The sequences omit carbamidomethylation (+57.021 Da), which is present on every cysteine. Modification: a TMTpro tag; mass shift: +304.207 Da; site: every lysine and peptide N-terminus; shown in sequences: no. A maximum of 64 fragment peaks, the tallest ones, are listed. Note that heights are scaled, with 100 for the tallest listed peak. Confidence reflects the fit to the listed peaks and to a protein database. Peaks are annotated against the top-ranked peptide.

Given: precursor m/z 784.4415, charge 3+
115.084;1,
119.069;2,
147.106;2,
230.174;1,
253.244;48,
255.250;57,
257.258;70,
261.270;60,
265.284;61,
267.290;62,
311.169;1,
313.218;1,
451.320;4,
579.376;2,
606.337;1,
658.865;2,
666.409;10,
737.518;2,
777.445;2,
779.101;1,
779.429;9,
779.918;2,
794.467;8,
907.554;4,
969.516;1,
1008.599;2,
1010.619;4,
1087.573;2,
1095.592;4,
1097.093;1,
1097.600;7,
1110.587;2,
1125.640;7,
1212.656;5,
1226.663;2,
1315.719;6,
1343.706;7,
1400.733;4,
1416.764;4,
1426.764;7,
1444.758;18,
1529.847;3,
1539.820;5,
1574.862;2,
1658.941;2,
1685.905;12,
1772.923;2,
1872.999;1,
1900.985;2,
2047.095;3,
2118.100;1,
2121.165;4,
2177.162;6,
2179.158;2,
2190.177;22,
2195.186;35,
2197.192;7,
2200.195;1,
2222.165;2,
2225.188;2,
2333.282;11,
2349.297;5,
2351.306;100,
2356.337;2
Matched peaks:
y1	451.320
y2	579.376
y3	666.409
y4	794.467
y5	907.554
y6	1008.599
y8	1226.663
b1	737.518
b4	1010.619
b5	1125.640
b6	1212.656
b7	1343.706
b8	1444.758
b9^2	779.429
b10	1685.905
b11	1772.923
b12	1900.985
y4-NH3	777.445
b8-H2O	1426.764
b9-H2O	1539.820
a7	1315.719
a8	1416.764
a12	1872.999
parent	2351.306
Proposed sequence: KGTDDSMTLQSQK (0.99)
Theoretical neutral mass: 2350.2984 Da | Intensity explained: 31% | Bonds covered: 10 of 12

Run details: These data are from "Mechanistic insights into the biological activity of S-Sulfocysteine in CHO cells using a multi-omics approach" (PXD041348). The sample derives from Cricetulus griseus. Experimental condition: run type: fraction series; strain: CHO-K1 GS; material: cells; extract: tryptic peptides, high pH reversed-phase fraction; fraction: fraction 3. Enzymatic digestion was performed using trypsin. Data acquired on timsTOF Pro.